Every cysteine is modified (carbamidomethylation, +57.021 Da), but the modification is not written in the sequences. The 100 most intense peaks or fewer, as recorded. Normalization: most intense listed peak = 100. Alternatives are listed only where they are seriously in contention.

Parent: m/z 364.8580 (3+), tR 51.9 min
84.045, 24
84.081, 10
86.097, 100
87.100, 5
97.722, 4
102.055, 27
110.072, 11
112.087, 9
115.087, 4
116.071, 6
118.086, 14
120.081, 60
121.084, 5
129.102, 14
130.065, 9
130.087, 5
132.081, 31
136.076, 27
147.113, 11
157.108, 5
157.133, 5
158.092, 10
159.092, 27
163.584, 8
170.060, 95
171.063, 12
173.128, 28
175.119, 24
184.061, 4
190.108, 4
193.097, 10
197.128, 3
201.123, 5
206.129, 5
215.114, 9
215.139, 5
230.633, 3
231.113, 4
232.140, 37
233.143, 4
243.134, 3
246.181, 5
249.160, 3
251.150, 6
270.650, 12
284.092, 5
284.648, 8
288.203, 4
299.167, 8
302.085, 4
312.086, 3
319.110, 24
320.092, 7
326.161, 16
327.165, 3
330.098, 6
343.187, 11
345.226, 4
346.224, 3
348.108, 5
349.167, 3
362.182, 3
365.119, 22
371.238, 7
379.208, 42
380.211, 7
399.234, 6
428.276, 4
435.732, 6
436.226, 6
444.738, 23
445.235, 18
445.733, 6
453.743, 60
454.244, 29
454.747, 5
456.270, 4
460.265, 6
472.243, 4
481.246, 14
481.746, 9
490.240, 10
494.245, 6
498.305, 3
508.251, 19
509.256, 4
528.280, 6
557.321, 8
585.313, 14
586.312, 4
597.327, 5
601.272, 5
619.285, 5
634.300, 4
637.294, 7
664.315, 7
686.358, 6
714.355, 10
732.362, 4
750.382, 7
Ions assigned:
y1 +R: 175.119
y2 +G: 232.140
y3 +F: 379.208
y3++: 190.108
y4 +E: 508.251
y5 +E: 637.294
y6 +L: 750.382
y7++ +R: 453.743
b2 +WR: 343.187
b3 +L: 456.270
b4 +E: 585.313
b5 +E: 714.355
y1-H2O: 157.108
y1-NH3: 158.092
y2-NH3: 215.114
y3-NH3: 362.182
y4-H2O: 490.240
y5-H2O: 619.285
y6-H2O: 732.362
y7-H2O++: 444.738
b2-NH3: 326.161
b2-NH3++: 163.584
b4-NH3++: 284.648
b5-NH3++: 349.167
a3: 428.276
a4: 557.321
a5: 686.358
int. LE-CO: 215.139
int. LE: 243.134
int. RLE: 399.234
int. RLEE: 528.280
immonium E-H2O: 84.045
immonium L/I: 86.097
immonium E: 102.055
immonium R-NH3: 112.087
immonium F: 120.081
immonium W: 159.092
immonium L/I 13C: 87.100
immonium F 13C: 121.084
y2 13C: 233.143
b2-NH3 13C: 327.165
y3 13C: 380.211
y7++ 13C: 454.244
y7++ 13C2: 454.747
y4 13C: 509.256
b4 13C: 586.312
Best candidate: WRLEEFGR (0.99)
PTMs: none
Error: +0.9 ppm
Explained intensity: 56%
Cleavages seen: 7 of 7
Source protein: HLA class II histocompatibility antigen, DR alpha chain (HLA-DRA, P01903)
Protein positions: 68-75
Species: Homo sapiens
Observed mass: 1091.552 Da
Termini: one end was not made by the enzyme
Residues whose order the peaks leave open: none

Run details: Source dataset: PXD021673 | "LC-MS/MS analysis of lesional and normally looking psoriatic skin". Biological source: Homo sapiens. Sample details: material: healthy skin; clinical group: healthy volunteer. Proteolytic enzyme: trypsin. Mass spectrometer Q Exactive, fragmentation HCD.